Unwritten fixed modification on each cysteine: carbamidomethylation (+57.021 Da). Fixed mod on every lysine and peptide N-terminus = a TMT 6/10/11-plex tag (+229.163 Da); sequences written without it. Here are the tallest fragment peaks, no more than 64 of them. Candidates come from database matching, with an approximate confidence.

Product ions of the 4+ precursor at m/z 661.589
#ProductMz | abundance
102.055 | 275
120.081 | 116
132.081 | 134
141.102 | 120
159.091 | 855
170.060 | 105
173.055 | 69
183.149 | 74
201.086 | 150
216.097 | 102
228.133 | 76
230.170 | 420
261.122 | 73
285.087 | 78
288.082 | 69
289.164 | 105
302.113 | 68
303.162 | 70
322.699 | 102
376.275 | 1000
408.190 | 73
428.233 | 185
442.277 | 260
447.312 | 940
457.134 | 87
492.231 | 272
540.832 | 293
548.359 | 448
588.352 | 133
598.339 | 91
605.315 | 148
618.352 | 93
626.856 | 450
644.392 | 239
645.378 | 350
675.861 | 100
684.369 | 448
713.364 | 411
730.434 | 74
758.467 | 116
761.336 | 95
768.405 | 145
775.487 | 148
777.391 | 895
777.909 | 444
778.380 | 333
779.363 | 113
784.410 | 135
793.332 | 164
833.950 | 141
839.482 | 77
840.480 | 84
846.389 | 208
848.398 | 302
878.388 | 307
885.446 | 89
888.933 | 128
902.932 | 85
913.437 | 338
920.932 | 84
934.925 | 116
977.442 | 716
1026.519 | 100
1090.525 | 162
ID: M(ox)DLGDAEIWDGDLGLLNTAK + a sodium ion in place of a proton (+21.982 Da) (site open)
Estimated probability: 90%
Lower-ranked matches: none found
Neutral mass: 2642.327 Da
Assigned peaks: 376.275 is y1 | 447.312 is y2 | 548.359 is y3 | 775.487 is y5 | 626.856 is y10^2 | 684.369 is y11^2 | 833.950 is y13^2 | 492.231 is b2 | 605.315 is b3 | 848.398 is b6 | 977.442 is b7 | 1090.525 is b8 | 644.392 is y4-H2O | 645.378 is y4-NH3 | 322.699 is y4-H2O^2 | 675.861 is y11-NH3^2 | 768.405 is y12-H2O^2 | 428.233 is b2-CH4SO | 598.339 is b4-CH4SO | 713.364 is b5-CH4SO | 173.055 is GD internal | 201.086 is AE internal | 216.097 is NT internal | 228.133 is LN internal | 302.113 is WD internal | 102.055 is E immonium | 159.091 is W immonium | 230.170 is intact tag

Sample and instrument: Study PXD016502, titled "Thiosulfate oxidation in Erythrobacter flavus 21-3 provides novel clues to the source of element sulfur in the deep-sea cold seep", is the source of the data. The sample was obtained from Qipengyuania flava. The sample: strain: 21-3; genome: CP032228; material: cells; genotype: wild type; medium: 2216E marine broth in artificial seawater. Peptides were generated by digestion with trypsin. Which instrument and fragmentation? Q Exactive Plus and HCD.